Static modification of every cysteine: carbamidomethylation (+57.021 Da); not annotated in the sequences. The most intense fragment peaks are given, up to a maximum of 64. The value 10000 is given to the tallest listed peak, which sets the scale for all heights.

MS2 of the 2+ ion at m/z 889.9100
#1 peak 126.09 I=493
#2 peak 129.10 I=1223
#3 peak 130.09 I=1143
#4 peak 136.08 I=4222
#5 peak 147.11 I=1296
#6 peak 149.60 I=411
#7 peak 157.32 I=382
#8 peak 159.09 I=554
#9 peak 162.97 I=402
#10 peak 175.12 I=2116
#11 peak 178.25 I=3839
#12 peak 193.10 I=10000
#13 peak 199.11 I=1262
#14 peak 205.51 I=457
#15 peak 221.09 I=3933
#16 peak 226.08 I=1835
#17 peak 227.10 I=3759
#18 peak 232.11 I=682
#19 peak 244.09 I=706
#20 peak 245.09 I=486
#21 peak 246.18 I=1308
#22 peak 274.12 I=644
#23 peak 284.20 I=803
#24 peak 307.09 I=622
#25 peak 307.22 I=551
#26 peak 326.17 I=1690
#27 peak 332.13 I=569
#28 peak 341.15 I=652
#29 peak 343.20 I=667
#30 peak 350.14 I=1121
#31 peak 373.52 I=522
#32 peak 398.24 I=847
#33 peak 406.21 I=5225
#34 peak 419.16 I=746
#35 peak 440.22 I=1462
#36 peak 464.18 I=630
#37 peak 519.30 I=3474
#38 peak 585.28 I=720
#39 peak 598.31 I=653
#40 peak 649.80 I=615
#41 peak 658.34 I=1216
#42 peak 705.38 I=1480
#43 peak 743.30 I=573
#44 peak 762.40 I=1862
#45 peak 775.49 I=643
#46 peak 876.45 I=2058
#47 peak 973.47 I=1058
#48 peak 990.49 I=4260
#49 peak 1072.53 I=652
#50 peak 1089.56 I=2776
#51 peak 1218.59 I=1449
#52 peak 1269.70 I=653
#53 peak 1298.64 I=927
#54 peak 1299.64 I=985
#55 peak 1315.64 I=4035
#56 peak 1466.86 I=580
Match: GYENPEVNNGWLCVK (99%)
Modifications: only the fixed ones; Molecular formula: C78H115N21O25S; Calculated mass: 1777.8094 Da; Mass error: -2.2 ppm; Backbone bonds with an ion: 13 of 14; Measured neutral mass: 1777.805 Da; Order taken from the database: G1-Y2
Ions assigned: [(129.10, "y1-H2O"), (130.09, "y1-NH3"), (136.08, "imm. Y"), (147.11, "y1"), (159.09, "imm. W"), (193.10, "a2"), (199.11, "int. PE-CO"), (221.09, "b2"), (226.08, "int. EN-H2O"), (227.10, "int. PE"), (244.09, "int. EN"), (246.18, "y2"), (274.12, "int. LC"), (326.17, "int. PEV"), (332.13, "b3-H2O"), (341.15, "int. ENP"), (350.14, "b3"), (406.21, "y3"), (440.22, "int. NPEV"), (464.18, "b4"), (519.30, "y4"), (658.34, "y11(2+)"), (705.38, "y5"), (762.40, "y6"), (876.45, "y7"), (973.47, "y8-NH3"), (990.49, "y8"), (1072.53, "y9-NH3"), (1089.56, "y9"), (1218.59, "y10"), (1298.64, "y11-NH3"), (1299.64, "y11-NH3 13C"), (1315.64, "y11")]

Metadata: The sample comes from Moorella thermoacetica ATCC 39073. Peptides were generated by digestion with trypsin. Note that the data were acquired on Orbitrap Fusion Lumos with HCD fragmentation.